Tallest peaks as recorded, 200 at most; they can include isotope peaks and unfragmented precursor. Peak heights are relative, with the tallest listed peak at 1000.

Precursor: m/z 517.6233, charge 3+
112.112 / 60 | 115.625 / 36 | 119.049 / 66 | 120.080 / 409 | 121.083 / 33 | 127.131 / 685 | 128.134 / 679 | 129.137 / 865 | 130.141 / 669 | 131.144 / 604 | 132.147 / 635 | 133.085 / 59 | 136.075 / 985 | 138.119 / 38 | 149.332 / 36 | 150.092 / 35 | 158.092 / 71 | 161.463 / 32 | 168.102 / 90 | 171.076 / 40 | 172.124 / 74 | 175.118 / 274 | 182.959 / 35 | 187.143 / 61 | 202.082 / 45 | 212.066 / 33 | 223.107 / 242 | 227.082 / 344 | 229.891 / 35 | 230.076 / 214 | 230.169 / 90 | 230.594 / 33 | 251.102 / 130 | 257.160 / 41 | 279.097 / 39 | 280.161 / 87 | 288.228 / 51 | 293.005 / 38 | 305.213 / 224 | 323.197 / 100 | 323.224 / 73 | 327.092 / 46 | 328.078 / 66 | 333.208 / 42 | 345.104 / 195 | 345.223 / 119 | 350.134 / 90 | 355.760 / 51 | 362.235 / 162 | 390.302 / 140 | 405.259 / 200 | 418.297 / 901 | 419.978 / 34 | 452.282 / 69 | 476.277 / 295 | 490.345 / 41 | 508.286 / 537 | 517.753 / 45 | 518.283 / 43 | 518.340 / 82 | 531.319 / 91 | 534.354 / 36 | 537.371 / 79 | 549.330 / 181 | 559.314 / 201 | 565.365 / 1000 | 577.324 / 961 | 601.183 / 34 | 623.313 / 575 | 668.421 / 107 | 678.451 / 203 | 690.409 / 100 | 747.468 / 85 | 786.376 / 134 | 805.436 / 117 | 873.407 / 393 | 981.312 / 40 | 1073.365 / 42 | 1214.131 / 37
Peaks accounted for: 175.118 -> y(1) +R | 345.223 -> y(3) +AV | 508.286 -> y(4) +Y | 623.313 -> y(5) +D | 786.376 -> y(6) +Y | 873.407 -> y(7) +S | 418.297 -> b(1) +(tmtpro)-L | 565.365 -> b(2) +F | 678.451 -> b(3) +L | 158.092 -> y(1)-NH3 | 257.160 -> y(2)-NH3 | 747.468 -> b(4)-H2O | 390.302 -> a(1) | 537.371 -> a(2) | 223.107 -> internal SY-CO | 251.102 -> internal SY | 279.097 -> internal YD | 350.134 -> internal DYA | 120.080 -> immonium F | 136.075 -> immonium Y | 305.213 -> intact tag | 127.131 -> reporter ion | 128.134 -> reporter ion | 129.137 -> reporter ion | 130.141 -> reporter ion | 131.144 -> reporter ion | 132.147 -> reporter ion | 121.083 -> immonium F isotope
What it could be: {"(tmtpro)-LFLSYDYAVR": 0.99}
Mods: a TMTpro tag on the N-terminus
Elemental formula: C68[13C]7H112N14[15N]2O19
Calculated monoisotopic mass: 1549.8465 Da
Error: +1.0 ppm
Share of listed intensity explained: 68%
Bond coverage: 8 of 9
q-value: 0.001
Source protein: Prenylcysteine oxidase 1 (Pcyox1, Q99ML5)
Position in protein: 420-429
Species: Rattus norvegicus
Neutral mass: 1549.848 Da

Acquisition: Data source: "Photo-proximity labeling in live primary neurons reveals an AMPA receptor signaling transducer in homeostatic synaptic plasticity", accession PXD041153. Sample source (organism): Rattus norvegicus. Recorded for this sample: material: primary neurons. The proteins were cleaved with trypsin. Tandem mass spectra were obtained on Orbitrap Exploris 480. Note that fragments of known charge are reported as if singly charged.